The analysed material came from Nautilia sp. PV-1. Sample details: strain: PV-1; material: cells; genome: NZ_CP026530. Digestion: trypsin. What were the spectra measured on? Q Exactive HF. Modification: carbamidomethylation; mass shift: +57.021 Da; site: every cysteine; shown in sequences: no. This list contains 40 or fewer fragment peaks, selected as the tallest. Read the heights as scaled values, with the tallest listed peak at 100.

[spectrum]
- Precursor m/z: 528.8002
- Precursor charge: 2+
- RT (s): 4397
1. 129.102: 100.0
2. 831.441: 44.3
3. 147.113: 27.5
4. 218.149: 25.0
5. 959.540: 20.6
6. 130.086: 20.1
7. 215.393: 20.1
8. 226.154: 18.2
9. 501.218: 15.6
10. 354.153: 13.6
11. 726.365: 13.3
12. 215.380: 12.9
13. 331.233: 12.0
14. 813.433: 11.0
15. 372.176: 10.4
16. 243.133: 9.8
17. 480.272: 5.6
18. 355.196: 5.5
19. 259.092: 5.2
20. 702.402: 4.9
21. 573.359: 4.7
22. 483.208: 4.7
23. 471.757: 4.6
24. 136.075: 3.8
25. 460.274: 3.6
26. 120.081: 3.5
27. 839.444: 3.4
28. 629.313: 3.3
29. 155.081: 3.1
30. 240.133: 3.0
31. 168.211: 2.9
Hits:
#1 PKEEIEIAK, 0.99
Formula: C47H81N11O16
Monoisotopic mass: 1055.5863 Da
Cleavages seen: 8 of 8
From protein: DUF1049 domain-containing protein (NAMH_0048, B9L782)
Residues: 229-237
Order not fixed by the main ion series: none
Peak assignments: 129.102 is y1-H2O; 130.086 is y1-NH3; 147.113 is y1; 218.149 is y2; 226.154 is b2; 243.133 is internal-EI; 259.092 is internal-EE; 331.233 is y3; 355.196 is b3; 372.176 is internal-EEI; 460.274 is y4; 471.757 is y8-NH3++; 480.272 is y8++; 501.218 is internal-EEIE; 573.359 is y5; 702.402 is y6; 726.365 is b6; 813.433 is y7-H2O; 831.441 is y7; 839.444 is b7; 959.540 is y8